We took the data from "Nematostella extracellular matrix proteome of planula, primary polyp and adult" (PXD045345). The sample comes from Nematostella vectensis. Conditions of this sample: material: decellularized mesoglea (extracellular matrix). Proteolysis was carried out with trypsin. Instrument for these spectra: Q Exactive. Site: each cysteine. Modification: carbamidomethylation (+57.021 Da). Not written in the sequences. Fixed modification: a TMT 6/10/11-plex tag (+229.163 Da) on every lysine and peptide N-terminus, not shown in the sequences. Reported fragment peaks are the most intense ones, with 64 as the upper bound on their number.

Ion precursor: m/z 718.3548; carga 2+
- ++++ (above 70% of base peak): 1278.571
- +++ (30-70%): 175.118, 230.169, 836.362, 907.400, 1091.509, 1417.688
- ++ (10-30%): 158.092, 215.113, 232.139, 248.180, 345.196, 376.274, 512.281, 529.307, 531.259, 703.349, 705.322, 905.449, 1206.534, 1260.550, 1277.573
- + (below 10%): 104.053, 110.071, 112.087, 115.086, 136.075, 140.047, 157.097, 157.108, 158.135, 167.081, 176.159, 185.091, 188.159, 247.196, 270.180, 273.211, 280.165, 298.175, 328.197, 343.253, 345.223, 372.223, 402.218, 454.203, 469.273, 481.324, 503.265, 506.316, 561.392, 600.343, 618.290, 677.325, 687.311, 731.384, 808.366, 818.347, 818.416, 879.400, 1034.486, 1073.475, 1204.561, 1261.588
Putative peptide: DGESSMAPSLGR (0.99)
Mods: only the fixed ones | Chemical formula: C55[13C]4H99N16[15N]O22S | Order not fixed by the main ion series: P8-S9
Peak labels:
M immonium 104.053
R-NH3 immonium 112.087
internal PS-CO 157.097
y1-H2O 157.108
y1-NH3 158.092
internal PS-H2O 167.081
y1 175.118
internal PS 185.091
y2-NH3 215.113
tag ion 230.169
y2 232.139
internal PSL-H2O 280.165
internal PSL 298.175
y3-NH3 328.197
b1 345.196
y3 345.223
b2 402.218
a3 503.265
y5-NH3 512.281
y5 529.307
b3 531.259
y6 600.343
b4 618.290
a5 677.325
b5-H2O 687.311
b5 705.322
y7 731.384
a6 808.366
b6-H2O 818.347
y8 818.416
b6 836.362
a7 879.400
y9 905.449
b7 907.400
y10 1034.486
b9-H2O 1073.475
b10 1204.561
b11 1261.588